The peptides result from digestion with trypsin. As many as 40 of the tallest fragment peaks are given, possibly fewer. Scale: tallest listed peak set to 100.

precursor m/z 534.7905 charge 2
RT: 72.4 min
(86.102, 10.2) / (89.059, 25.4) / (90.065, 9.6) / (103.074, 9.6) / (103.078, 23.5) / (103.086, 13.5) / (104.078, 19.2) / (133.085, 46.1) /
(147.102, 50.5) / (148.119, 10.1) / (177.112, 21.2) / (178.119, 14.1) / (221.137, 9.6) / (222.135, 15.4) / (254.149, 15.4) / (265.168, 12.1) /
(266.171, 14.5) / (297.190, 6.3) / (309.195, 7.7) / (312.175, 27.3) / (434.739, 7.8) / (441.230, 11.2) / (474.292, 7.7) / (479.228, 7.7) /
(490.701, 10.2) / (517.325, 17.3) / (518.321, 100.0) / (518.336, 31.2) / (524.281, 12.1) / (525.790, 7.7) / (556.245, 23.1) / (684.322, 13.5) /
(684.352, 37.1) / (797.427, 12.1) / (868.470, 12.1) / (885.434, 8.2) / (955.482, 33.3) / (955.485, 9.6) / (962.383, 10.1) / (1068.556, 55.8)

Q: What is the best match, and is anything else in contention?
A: ISAIKDEHR [99%]

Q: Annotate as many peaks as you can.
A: 684.352 [y5]; 312.175 [y2]; 556.245 [y4]; 254.149 [b3-H2O]; 868.470 [y7]; 797.427 [y6]; 955.485 [y8]; 434.739 [y7++]; 525.790 [prec-H2O++]